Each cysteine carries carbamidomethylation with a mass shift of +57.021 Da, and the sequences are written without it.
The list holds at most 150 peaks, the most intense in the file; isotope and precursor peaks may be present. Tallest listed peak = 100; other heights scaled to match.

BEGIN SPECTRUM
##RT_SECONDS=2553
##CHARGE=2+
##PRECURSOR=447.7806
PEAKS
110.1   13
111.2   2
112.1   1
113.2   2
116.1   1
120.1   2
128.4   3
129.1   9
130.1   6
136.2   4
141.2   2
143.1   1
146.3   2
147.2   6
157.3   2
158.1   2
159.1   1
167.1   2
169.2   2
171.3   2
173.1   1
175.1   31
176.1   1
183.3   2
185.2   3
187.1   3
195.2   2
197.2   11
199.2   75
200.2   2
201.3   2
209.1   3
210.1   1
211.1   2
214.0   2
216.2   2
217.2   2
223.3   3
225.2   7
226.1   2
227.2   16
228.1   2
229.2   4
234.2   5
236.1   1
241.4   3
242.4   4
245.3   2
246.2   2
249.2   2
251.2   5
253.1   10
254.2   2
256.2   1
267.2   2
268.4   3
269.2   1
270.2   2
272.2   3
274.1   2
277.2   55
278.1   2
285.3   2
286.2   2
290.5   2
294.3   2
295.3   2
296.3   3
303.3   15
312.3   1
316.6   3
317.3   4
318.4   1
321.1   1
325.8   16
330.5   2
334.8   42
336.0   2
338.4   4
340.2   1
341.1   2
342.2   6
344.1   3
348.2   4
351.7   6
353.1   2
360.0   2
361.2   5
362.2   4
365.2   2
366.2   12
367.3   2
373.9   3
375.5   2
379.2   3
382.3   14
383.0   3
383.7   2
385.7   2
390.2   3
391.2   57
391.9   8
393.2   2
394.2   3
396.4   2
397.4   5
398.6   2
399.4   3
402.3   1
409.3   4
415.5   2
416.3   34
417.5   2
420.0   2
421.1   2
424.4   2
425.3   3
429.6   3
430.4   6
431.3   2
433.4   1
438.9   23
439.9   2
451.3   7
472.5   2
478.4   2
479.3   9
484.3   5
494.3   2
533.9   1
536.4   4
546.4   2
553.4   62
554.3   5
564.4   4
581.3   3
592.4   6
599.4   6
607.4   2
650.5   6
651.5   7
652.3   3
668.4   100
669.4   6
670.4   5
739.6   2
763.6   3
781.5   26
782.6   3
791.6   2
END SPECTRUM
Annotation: 175.1: y1 | 303.3: y2 | 416.3: y3 | 553.4: y4 | 277.2: y4^2 | 668.4: y5 | 334.8: y5^2 | 781.5: y6 | 391.2: y6^2 | 227.2: b2 | 342.2: b3 | 479.3: b4 | 592.4: b5 | 286.2: y2-NH3 | 325.8: y5-H2O^2 | 382.3: y6-H2O^2 | 199.2: a2 | 438.9: prec-H2O^2 | 110.1: immonium H | 417.5: y3 isotope | 554.3: y4 isotope | 669.4: y5 isotope | 782.6: y6 isotope
Proposed sequence: LLDHLKR - 0.99
PTMs: none
Elemental formula: C40H71N13O10
Theoretical neutral mass: 893.5447 Da
Error: +2.2 ppm
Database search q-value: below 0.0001
Neutral mass: 893.547 Da
Order not shown by the fragments: none

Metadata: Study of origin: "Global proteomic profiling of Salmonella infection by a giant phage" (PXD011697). In terms of species, the sample is from Salmonella phage SPN3US. Experimental condition: material: cells; medium: M9CA medium with glucose. The digest was prepared with trypsin. Data were collected on Orbitrap Fusion Lumos. Expect fragment mass errors of up to 0.5 m/z.